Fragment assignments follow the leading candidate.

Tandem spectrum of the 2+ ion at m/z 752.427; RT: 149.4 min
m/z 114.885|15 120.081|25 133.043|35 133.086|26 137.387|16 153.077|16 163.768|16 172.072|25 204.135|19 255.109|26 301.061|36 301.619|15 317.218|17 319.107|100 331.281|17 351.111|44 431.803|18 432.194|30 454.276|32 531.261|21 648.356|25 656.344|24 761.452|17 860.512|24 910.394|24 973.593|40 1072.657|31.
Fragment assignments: 204.135 (y2 +GK) | 317.218 (y3 +L) | 454.276 (y4 +H) | 648.356 (y6 +GH) | 761.452 (y7 +L) | 860.512 (y8 +V) | 973.593 (y9 +I) | 1072.657 (y10 +V) | 172.072 (b2 +GN) | 319.107 (b3 +M[Oxidation]) | 432.194 (b4 +I) | 531.261 (b5 +V) | 255.109 (b3-CH4SO)
Likeliest peptide: GNM[Oxidation]IVIVLGHHLGK
Confidence in the match: 99%
Not ruled out: -
Molecular formula: C67H114N20O17S
Intensity explained: 56%
Backbone bonds with an ion: 10 of 13
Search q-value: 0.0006
Cleavage: one end was not made by the enzyme
Order not shown by the fragments: G1-N2, G9-H10, G13-K14

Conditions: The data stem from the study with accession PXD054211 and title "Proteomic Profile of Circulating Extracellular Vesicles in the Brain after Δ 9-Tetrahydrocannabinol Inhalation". Sample from Rattus norvegicus. Sample details: strain: Wistar; material: cerebrospinal fluid extracellular vesicles; extract: size-exclusion EV isolation, RIPA lysis, tryptic digest. Protein cleavage by trypsin. The instrument was Q Exactive HF-X.